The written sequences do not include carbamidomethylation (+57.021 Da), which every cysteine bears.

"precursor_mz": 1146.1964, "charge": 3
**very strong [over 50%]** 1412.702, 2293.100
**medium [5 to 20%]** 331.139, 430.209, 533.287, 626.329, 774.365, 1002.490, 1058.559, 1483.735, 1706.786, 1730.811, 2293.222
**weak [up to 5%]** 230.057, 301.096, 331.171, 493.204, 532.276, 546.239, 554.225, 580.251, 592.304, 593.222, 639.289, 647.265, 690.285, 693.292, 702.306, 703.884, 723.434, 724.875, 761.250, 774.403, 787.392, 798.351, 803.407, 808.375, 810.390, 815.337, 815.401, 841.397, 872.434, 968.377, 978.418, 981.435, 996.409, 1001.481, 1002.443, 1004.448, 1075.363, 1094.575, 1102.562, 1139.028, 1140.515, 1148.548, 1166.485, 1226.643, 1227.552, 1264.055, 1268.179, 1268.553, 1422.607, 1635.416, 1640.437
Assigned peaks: 1058.56: y10, 1412.70: y14, 1483.74: y15, 1730.81: y17, 331.14: b3, 430.21: b4, 626.33: b6, 872.43: b8, 1001.48: b9, 1706.79: b15, 1140.52: precursor-NH3 3+
Top hit: CGLVPVM[Oxidation]VEQYDADLCSAPGEASSYYAVAVAK
Confidence: 90%
Could also be: none in contention
Chemical formula: C149H230N36O51S3; Precursor error: +0.0 ppm; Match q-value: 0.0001; Stretches of unproven order: C1-L3, P5-V6, M7-V8, Q10-L15, C16-S17, P19-A22, S23-K32

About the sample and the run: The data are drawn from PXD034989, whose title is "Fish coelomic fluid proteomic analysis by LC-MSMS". The peptides come from proteins digested with trypsin. Mass spectrometer used: timsTOF Pro.